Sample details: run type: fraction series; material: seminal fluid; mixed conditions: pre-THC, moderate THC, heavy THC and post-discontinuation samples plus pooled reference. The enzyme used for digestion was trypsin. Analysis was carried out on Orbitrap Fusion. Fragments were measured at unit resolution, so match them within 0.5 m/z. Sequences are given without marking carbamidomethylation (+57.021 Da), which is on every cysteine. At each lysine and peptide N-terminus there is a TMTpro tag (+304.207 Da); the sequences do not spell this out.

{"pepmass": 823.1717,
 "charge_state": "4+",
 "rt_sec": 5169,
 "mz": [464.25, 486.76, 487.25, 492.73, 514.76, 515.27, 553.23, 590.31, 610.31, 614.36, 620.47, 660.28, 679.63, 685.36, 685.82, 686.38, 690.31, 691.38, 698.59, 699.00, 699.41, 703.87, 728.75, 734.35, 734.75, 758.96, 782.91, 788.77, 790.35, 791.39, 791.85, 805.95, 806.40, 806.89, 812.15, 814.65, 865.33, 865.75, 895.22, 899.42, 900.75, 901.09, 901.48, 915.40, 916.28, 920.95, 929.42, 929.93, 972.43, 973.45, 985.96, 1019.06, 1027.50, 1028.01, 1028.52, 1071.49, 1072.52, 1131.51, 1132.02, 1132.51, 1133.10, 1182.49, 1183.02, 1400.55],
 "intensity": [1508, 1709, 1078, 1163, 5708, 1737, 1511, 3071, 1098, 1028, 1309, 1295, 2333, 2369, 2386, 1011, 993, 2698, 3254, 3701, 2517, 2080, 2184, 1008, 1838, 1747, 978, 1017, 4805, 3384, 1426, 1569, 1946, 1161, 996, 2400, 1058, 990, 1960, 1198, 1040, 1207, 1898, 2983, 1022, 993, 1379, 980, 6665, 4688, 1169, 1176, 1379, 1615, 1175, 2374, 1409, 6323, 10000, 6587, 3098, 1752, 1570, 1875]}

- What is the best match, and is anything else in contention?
  - AVDTVHTPEAAANFELTFVGPQHAGSYR (confident, 99%)

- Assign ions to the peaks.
  - y5, 553.23
- y6, 690.31
- y8, 915.40
- y9, 972.43
- y9++, 486.76
- y10, 1071.49
- y12++, 660.28
- y19+++, 679.63
- y21++, 1132.02
- y22++, 1182.49
- y25+++, 901.09
- b3, 590.31
- b4, 691.38
- b5, 790.35
- b7++, 514.76
- b11++, 699.00
- b12++, 734.35
- b15++, 929.42
- b16++, 985.96
- b17-H2O++, 1027.50
- b6++ or y4-H2O, 464.25
- y8 13C, 916.28
- y9 13C, 973.45
- y10 13C, 1072.52

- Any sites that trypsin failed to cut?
  No missed cleavages.

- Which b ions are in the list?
  b3, b4, b5, b7, b11, b12, b15 and b16.